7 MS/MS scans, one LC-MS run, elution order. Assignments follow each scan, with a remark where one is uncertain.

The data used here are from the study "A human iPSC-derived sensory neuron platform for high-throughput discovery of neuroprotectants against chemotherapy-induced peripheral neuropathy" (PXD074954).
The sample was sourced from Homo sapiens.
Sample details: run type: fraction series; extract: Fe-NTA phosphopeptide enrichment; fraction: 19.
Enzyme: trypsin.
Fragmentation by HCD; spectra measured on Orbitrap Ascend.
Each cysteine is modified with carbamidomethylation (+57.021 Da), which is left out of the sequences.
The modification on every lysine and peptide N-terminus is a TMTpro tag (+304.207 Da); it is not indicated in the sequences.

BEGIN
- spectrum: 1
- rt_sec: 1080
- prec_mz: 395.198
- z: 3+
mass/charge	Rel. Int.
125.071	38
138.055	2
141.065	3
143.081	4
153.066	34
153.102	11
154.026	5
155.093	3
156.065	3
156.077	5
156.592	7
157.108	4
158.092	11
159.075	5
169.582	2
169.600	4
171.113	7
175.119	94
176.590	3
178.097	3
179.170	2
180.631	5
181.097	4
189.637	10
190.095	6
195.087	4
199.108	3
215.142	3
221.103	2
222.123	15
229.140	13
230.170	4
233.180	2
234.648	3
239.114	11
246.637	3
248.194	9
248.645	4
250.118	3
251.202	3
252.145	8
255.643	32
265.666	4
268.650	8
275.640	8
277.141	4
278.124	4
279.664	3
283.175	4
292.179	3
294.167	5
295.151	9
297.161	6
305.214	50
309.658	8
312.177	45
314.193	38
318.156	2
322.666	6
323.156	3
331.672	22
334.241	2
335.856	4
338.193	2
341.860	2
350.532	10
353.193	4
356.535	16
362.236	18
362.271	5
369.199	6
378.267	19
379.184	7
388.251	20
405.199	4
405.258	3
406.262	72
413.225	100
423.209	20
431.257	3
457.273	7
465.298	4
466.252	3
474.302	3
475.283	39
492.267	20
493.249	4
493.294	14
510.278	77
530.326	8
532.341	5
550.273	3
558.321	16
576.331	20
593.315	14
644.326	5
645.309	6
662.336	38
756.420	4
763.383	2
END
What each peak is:
mz,ion
156.592,y2 2+
157.108,y1-H2O
158.092,y1-NH3
171.113,internal PT-CO
175.119,y1
181.097,internal PT-H2O
199.108,internal PT
221.103,internal TH-H2O
239.114,internal TH
246.637,y4-H2O 2+
255.643,y4 2+
294.167,y2-H2O
295.151,y2-NH3
297.161,y5-H3PO4 2+
305.214,cleaved tag
312.177,y2
378.267,a1
406.262,b1
413.225,y3
465.298,a2
475.283,b2-H2O
492.267,y4-H2O
493.249,y4-NH3
493.294,b2
510.278,y4
576.331,b3-H3PO4
593.315,y5-H3PO4
Sequence: TST[+79.9663]PTHR - almost certain
Calculated mass: 1182.5719 Da
Backbone bonds with an ion: 6 of 6
Organism: Homo sapiens

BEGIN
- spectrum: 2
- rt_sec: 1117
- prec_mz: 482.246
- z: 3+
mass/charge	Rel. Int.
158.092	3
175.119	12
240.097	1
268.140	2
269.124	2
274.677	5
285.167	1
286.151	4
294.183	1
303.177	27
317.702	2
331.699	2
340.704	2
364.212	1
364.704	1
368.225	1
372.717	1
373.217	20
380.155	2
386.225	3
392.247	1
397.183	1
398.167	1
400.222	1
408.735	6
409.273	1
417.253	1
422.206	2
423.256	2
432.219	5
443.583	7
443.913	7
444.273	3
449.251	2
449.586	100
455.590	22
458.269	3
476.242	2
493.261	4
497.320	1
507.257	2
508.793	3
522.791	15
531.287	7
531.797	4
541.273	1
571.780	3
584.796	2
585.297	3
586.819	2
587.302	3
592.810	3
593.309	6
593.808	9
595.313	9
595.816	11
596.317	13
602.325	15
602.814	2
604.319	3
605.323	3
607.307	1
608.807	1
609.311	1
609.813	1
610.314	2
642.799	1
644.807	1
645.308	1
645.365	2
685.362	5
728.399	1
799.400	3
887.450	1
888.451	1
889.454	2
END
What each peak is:
mz,ion
158.092,y1-NH3
175.119,y1
274.677,b2 2+
285.167,y2-H2O
286.151,y2-NH3
303.177,y2
331.699,b3 2+
373.217,b4-H3PO4 2+
392.247,b1
408.735,b5-H3PO4 2+
422.206,b4 2+
432.219,y3
449.586,parent-H3PO4 3+
458.269,b6-H3PO4 2+
476.242,parent-H2O 3+
507.257,b6 2+
522.791,b7-H3PO4 2+
531.287,y4
571.780,b7 2+
585.297,y5-NH3
586.819,b8-H3PO4 2+
602.325,y5
645.365,b3-NH3
685.362,y6-H3PO4
799.400,y7-H3PO4
Sequence: SRNT[+79.9663]AVEQR - almost certain
Calculated mass: 1443.7156 Da
Backbone bonds with an ion: 8 of 8
Organism: Homo sapiens

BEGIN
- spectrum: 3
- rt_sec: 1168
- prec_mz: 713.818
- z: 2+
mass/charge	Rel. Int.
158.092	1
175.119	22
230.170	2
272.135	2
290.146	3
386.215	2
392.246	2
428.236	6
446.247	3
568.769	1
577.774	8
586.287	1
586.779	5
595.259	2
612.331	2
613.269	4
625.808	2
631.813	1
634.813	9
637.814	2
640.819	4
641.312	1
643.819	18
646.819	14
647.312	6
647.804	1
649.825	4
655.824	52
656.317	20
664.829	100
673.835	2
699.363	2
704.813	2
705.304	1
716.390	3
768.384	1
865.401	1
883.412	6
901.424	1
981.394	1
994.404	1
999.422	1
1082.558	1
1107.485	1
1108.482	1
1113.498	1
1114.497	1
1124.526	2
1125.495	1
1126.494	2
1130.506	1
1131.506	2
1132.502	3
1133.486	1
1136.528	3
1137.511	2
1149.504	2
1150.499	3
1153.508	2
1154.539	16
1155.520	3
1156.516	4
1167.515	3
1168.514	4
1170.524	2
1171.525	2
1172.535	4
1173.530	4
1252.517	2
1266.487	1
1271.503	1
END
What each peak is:
mz,ion
158.092,y1-NH3
175.119,y1
272.135,y2-H2O
290.146,y2
392.246,b1
428.236,y3-H2O
446.247,y3
577.774,b8-H3PO4 2+
612.331,b3
664.829,parent-H3PO4 2+
699.363,b4
704.813,parent-H2O 2+
705.304,parent-NH3 2+
768.384,b5-H3PO4
883.412,b6-H3PO4
981.394,b6
1154.539,b8-H3PO4
1252.517,b8
Sequence: SGYSS[+79.9663]DRDR - highly likely
Calculated mass: 1425.6210 Da
Backbone bonds with an ion: 6 of 8
Organism: Homo sapiens

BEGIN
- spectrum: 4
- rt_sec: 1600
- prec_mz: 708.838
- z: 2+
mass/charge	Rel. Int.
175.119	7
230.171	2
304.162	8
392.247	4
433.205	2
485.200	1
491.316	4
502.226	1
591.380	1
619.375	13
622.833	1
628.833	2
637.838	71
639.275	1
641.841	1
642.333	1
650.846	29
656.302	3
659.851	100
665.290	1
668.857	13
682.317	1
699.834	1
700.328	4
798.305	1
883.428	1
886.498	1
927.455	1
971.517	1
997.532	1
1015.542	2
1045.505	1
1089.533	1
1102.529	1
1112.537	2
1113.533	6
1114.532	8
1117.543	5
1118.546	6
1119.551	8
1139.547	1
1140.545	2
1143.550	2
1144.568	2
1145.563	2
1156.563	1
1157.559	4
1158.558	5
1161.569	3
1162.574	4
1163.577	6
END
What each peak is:
mz,ion
175.119,y1
304.162,y2
392.247,b1
433.205,y3
491.316,b2
502.226,y4-H3PO4
591.380,a3
619.375,b3
659.851,parent-H3PO4 2+
699.834,parent-H2O 2+
700.328,parent-NH3 2+
798.305,y6
886.498,b6-H3PO4
927.455,y8-H3PO4
1015.542,b7-H3PO4
Sequence: SVQPTS[+79.9663]EER - highly likely; alternatively SVQPT[+79.9663]SEER - less likely
Calculated mass: 1415.6618 Da
Backbone bonds with an ion: 6 of 8
Organism: Homo sapiens

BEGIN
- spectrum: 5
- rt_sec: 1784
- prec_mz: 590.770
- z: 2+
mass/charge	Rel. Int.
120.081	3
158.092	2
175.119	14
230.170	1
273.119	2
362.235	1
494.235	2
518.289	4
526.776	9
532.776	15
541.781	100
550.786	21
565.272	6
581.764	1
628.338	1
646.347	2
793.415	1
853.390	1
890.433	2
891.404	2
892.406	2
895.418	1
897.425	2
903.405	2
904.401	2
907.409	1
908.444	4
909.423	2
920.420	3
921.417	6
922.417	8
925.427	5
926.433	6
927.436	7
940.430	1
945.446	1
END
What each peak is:
mz,ion
120.081,Imm-F
158.092,y1-NH3
175.119,y1
273.119,y2-NH3
362.235,b1
494.235,y4
518.289,b3-H3PO4
541.781,parent-H3PO4 2+
565.272,y5
581.764,parent-H2O 2+
646.347,b5-H3PO4
793.415,b6-H3PO4
908.444,b7-H3PO4
Sequence: GSS[+79.9663]AGFDR - about even; alternatively GS[+79.9663]SAGFDR - about even
Organism: Homo sapiens

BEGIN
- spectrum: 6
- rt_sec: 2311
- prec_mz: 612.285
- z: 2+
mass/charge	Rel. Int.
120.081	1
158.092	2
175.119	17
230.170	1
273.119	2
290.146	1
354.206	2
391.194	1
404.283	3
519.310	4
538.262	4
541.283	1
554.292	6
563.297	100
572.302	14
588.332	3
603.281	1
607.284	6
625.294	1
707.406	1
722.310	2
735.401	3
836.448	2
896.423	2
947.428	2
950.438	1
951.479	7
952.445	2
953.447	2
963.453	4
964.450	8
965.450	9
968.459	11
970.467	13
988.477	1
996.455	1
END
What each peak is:
mz,ion
120.081,Imm-F
158.092,y1-NH3
175.119,y1
273.119,y2-NH3
290.146,y2
391.194,y3
404.283,b1
519.310,b2
538.262,y4
563.297,parent-H3PO4 2+
588.332,b3-H3PO4
603.281,parent-H2O 2+
607.284,y5-H3PO4
722.310,y6-H3PO4
735.401,b4-H3PO4
836.448,b5-H3PO4
951.479,b6-H3PO4
Sequence: VDS[+79.9663]FTDR - almost certain
Calculated mass: 1222.5556 Da
Backbone bonds with an ion: 6 of 6
Organism: Homo sapiens

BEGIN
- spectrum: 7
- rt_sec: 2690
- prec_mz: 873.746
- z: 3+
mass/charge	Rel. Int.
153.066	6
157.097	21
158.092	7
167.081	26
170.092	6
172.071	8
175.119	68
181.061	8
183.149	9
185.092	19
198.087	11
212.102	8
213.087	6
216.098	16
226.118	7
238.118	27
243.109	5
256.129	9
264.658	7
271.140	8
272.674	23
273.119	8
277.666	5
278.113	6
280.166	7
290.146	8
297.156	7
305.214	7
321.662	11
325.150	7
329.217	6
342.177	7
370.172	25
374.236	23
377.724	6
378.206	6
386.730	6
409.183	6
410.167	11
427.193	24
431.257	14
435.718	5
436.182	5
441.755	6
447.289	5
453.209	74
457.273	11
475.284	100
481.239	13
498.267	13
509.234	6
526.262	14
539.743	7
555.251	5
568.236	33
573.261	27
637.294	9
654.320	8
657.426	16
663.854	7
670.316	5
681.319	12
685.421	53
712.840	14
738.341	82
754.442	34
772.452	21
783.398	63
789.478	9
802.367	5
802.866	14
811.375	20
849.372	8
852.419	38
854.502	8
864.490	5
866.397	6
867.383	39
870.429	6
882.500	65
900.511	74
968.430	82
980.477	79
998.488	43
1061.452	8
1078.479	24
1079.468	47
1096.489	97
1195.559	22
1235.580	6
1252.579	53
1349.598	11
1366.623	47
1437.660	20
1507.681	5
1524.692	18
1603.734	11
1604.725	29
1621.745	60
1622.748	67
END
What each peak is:
mz,ion
157.097,internal GV
158.092,y1-NH3
167.081,internal PS-H2O
172.071,internal NG
175.119,y1
185.092,internal PS
198.087,internal SQ-H2O
216.098,internal SQ
226.118,internal QP
238.118,internal PSA-H2O
243.109,internal ANG
256.129,internal PSA
271.140,internal NGV
273.119,y2-NH3
290.146,y2
305.214,cleaved tag
342.177,internal ANGV
370.172,internal PSAN
427.193,internal PSANG
436.182,y3-NH3
453.209,y3
475.284,b2-H3PO4
526.262,internal PSANGV
539.743,y9-H2O 2+
555.251,b2-H2O
568.236,y4
573.261,b2
670.316,b3
681.319,y5
685.421,b4-H3PO4
738.341,y6
772.452,b5-H3PO4
783.398,b4
802.367,y15-H2O 2+
802.866,y15-NH3 2+
811.375,y15 2+
849.372,y7-H2O
852.419,b5-H2O
866.397,y16-H2O 2+
867.383,y7
870.429,b5
900.511,b6-H3PO4
968.430,y8
980.477,b6-H2O
998.488,b6
1078.479,y9-H2O
1079.468,y9-NH3
1096.489,y9
1195.559,y10
1252.579,y11
1349.598,y12-NH3
1366.623,y12
1437.660,y13
1524.692,y14
1603.734,y15-H2O
1604.725,y15-NH3
1621.745,y15
1622.748,y15 13C
Sequence: S[+79.9663]TPLSQPSANGVQTEGLDYDR - more likely than not; alternatively ST[+79.9663]PLSQPSANGVQTEGLDYDR - less likely
Organism: Homo sapiens